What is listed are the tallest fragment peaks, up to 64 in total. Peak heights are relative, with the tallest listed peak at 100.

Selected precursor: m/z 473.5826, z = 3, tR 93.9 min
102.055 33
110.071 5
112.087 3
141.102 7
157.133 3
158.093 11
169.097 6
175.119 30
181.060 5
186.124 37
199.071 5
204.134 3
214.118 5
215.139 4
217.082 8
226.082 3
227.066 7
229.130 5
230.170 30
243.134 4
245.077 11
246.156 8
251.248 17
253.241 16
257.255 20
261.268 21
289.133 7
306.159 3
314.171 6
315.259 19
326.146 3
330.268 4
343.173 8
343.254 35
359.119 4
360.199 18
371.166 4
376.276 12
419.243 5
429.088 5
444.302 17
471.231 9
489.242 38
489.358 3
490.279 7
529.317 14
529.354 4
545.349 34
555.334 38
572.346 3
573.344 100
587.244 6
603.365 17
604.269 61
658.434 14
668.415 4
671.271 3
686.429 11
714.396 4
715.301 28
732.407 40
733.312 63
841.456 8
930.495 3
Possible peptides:
1. [TMT6plex]-IETLEDENAR | confident, 99%
Modified residues: a TMT 6/10/11-plex tag on the N-terminus
Calculated mass: 1417.7252 Da
Error: +0.6 ppm
Cleavages seen: 8 of 9
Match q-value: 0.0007
Taxon: Mytilus galloprovincialis
Matched peaks: 175.119 -> y1, 246.156 -> y2, 360.199 -> y3, 489.242 -> y4, 604.269 -> y5, 733.312 -> y6, 343.254 -> b1, 573.344 -> b3, 686.429 -> b4, 930.495 -> b6, 158.093 -> y1-NH3, 229.130 -> y2-NH3, 343.173 -> y3-NH3, 471.231 -> y4-H2O, 587.244 -> y5-NH3, 715.301 -> y6-H2O, 555.334 -> b3-H2O, 668.415 -> b4-H2O, 315.259 -> a1, 444.302 -> a2, 545.349 -> a3, 658.434 -> a4, 215.139 -> internal TL, 217.082 -> internal ED-CO, 227.066 -> internal ED-H2O, 243.134 -> internal LE, 245.077 -> internal ED, 359.119 -> internal DEN, 102.055 -> imm E, 112.087 -> imm R-NH3, 230.170 -> whole tag

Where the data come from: The sample was obtained from Mytilus galloprovincialis. Conditions of this sample: run type: fraction series; material: gills; mixed conditions: control, solvent control (acetone) and TDCPP 10 µg/L at 7 and 28 days; extract: high pH reversed-phase peptide fraction; fraction: fraction 1. Peptides were generated by digestion with trypsin. MS instrument: LTQ Orbitrap Elite.